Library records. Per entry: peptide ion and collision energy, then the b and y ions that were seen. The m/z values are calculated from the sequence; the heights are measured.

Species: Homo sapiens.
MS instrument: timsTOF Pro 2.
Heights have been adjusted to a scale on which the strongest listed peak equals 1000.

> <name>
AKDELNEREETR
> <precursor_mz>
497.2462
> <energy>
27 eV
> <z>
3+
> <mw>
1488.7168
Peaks
- 276.167/200 <y2>
- 315.166/350 <b3>
- 345.680/454 <y5(2+)>
- 405.209/196 <y3>
- 523.765/442 <y8(2+)>
- 534.252/192 <y4>
- 588.286/1000 <y9(2+)>
- 607.786/333 <b10(2+)>
- 645.800/929 <y10(2+)>
- 690.353/204 <y5>
- 709.847/663 <y11(2+)>
- 800.378/175 <b7>
$$$$

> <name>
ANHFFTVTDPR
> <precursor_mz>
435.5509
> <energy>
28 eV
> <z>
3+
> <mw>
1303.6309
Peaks
- 244.627/329 <y4(2+)>
- 272.172/949 <y2>
- 323.146/726 <b3>
- 359.669/278 <b6(2+)>
- 387.199/556 <y3>
- 459.727/444 <b8(2+)>
- 470.215/271 <b4>
- 488.246/870 <y4>
- 560.283/300 <y9(2+)>
- 587.315/1000 <y5>
- 617.283/292 <b5>
- 617.304/253 <y10(2+)>
- 688.362/495 <y6>
- 718.331/498 <b6>
- 817.399/231 <b7>
- 1033.474/137 <b9>
$$$$

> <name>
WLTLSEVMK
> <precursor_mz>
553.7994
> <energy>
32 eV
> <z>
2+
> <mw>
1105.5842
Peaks
- 278.153/512 <y2>
- 300.171/525 <b2>
- 377.222/871 <y3>
- 401.218/302 <b3>
- 593.296/401 <y5>
- 706.380/722 <y6>
- 807.428/1000 <y7>
- 920.512/673 <y8>
$$$$

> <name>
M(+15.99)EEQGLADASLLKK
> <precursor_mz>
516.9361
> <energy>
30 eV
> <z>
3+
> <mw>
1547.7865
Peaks
- 277.085/595 <b2>
- 388.292/1000 <y3>
- 406.128/468 <b3>
- 423.258/778 <y8(2+)>
- 501.376/405 <y4>
- 534.186/603 <b4>
- 572.340/873 <y11(2+)>
- 588.408/468 <y5>
- 591.208/468 <b5>
- 636.862/944 <y12(2+)>
- 659.445/952 <y6>
- 774.472/206 <y7>
- 845.509/548 <y8>
- 890.356/357 <b8>
$$$$